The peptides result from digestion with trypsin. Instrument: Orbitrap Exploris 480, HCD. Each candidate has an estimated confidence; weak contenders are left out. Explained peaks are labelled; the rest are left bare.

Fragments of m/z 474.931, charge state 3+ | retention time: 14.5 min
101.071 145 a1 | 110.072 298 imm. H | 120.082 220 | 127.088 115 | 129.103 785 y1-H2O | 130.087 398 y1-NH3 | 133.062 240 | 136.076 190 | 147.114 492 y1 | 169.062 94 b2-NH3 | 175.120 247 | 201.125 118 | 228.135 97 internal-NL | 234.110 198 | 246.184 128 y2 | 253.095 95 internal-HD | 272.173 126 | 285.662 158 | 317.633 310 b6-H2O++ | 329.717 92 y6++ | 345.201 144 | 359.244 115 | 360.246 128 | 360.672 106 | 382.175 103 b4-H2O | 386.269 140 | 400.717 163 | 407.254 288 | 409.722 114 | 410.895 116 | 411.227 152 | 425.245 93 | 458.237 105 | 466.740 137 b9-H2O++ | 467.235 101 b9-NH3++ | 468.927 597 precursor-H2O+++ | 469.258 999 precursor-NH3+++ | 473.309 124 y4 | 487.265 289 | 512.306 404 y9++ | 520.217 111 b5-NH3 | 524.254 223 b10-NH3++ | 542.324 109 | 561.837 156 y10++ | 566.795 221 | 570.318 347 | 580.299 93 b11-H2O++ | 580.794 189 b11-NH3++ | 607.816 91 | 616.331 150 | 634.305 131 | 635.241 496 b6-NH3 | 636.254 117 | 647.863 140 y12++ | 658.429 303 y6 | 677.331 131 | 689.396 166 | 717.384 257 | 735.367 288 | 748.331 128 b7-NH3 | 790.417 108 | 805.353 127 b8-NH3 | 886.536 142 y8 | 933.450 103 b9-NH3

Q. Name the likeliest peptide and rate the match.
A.
1. QGDVHDIGKNLVK	firm

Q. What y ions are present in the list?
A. y1, y2, y4, y6, y8, y9, y10 and y12.